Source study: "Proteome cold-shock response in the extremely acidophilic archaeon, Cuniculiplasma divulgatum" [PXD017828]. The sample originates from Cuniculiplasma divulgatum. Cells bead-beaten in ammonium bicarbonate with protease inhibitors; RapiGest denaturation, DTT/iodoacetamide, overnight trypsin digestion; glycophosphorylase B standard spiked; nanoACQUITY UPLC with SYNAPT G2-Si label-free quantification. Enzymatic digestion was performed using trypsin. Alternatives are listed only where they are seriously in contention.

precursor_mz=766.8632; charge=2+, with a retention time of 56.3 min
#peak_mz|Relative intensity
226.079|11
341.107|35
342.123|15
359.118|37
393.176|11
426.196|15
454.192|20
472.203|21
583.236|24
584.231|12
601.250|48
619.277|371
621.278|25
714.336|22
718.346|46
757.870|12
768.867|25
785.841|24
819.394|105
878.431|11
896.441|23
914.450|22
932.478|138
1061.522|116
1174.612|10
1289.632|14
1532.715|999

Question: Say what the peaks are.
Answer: b3-H2O at 341.107 | b3 at 359.118 | b4-H2O at 454.192 | b4 at 472.203 | b5-H2O at 583.236 | b5 at 601.250 | y5 at 619.277 | b6 at 714.336 | y6 at 718.346 | y7 at 819.394 | b8-H2O at 896.441 | b8 at 914.450 | y8 at 932.478 | y9 at 1061.522 | y10 at 1174.612 | y11 at 1289.632 | p at 1532.715

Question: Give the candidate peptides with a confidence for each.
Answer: ENDLEITVPEDMK (confidence 0.99)

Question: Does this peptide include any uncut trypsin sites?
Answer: Missed cleavages: none.

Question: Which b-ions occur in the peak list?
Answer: b3, b4, b5, b6 and b8.

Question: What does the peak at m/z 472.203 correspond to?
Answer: m/z 472.203, ion b4, the first 4 residues (ENDL), charge 1+.